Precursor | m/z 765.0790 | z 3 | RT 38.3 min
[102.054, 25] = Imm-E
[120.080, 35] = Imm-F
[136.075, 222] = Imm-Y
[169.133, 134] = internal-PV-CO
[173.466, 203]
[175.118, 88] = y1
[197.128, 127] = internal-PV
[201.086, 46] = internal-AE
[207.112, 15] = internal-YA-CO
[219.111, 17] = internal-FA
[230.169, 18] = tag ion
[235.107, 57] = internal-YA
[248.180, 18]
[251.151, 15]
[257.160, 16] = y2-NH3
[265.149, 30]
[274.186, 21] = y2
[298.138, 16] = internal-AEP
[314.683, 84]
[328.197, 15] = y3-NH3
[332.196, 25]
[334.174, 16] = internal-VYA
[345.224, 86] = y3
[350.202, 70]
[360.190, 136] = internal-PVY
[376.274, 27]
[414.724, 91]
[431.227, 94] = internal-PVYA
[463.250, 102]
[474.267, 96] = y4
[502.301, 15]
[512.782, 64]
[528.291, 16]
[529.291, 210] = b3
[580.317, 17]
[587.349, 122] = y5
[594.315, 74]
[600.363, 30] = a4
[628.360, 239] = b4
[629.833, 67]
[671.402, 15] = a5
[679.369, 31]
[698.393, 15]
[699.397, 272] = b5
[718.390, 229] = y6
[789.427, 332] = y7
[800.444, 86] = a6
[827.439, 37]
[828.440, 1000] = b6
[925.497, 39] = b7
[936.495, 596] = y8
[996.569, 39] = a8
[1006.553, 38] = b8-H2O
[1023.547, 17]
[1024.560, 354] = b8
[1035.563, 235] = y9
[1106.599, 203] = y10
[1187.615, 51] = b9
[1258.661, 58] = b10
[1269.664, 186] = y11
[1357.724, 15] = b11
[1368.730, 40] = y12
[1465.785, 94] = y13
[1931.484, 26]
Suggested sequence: [+229.1629]-GNQVAEPVYAVFAMLEAVR, almost certain
PTMs: a TMT 6/10/11-plex tag on the N-terminus
Molecular formula: C101[13C]4H166N25[15N]O29S
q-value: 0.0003
From protein: Uncharacterized protein (CTHT_0043070, G0SAQ0)
Protein positions: 338-356
Organism: Chaetomium thermophilum
Neutral mass: 2292.215 Da
Order taken from the database: G1-Q3

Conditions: Organism(s): Thermochaetoides thermophila. The sample: strain: CGMCC 3.17990; material: mycelium; medium: CCM medium; time: 3 days growth; temperature: 30, 50 and 55 °C mixed in one TMT set; fraction: 4. Proteins were subjected to digestion with trypsin. Setup: Q Exactive Plus, HCD.